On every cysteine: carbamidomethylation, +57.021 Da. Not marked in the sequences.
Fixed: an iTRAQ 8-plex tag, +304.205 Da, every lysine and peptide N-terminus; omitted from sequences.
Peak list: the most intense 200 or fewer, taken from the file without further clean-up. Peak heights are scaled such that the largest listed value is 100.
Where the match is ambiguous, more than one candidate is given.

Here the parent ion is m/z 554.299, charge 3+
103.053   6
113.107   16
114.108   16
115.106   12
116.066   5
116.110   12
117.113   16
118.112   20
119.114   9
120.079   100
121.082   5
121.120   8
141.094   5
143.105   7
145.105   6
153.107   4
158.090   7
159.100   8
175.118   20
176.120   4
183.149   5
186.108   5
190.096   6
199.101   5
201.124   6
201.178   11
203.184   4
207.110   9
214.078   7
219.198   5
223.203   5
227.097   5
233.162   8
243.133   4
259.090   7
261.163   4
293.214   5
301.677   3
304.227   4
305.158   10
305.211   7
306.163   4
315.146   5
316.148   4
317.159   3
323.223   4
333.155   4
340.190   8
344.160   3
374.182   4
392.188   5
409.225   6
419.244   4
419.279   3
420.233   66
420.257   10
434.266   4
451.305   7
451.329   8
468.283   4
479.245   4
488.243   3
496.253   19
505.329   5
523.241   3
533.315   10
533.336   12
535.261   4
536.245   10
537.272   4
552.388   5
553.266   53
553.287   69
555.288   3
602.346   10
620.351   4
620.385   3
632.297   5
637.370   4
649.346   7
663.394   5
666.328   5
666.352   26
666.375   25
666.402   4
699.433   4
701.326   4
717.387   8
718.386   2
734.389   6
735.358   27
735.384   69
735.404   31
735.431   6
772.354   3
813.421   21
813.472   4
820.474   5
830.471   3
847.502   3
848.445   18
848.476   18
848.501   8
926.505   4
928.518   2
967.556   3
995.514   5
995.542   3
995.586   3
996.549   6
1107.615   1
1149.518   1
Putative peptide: DLSDLFLGSSFR
Confidence: very high, 99%
Alternatives: none found
Modifications: only the fixed ones
Monoisotopic mass: 1659.8775 Da
Matched intensity: 40%
Cleavages seen: 9 of 11
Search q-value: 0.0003
Protein match: Aminoacyl-transfer RNA synthetases class-II family profile domain-containing protein (Ahy_B05g076257, A0A444Z2V8)
Position in protein: 352-363
Observed mass: 1659.875 Da
Ions assigned:
735.384 b4
420.233 b1
666.352 y6
813.421 y7
118.112 reporter
175.118 y1
496.253 y4
848.476 b5
117.113 reporter
113.107 reporter
114.108 reporter
115.106 reporter
116.110 reporter
305.158 y2-NH3
533.315 b2
602.346 b3-H2O
536.245 y5-NH3
119.114 reporter
121.120 reporter
158.090 y1-NH3
305.211 tag ion
409.225 y3
201.124 internal-LS
505.329 a2
392.188 y3-NH3
306.163 y2-NH3 isotope
176.120 y1 isotope
316.148 internal-LSD
620.351 b3
926.505 y8
535.261 y5-H2O
830.471 b5-H2O
995.542 b6

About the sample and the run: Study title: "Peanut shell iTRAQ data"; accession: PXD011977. Taxonomy: Arachis hypogaea. Sample conditions: run type: fraction series; material: shell; extract: high-pH reversed-phase peptide fraction; itraq channels: mixed treatment conditions. Protease used: trypsin. Instrument for these spectra: TripleTOF 5600.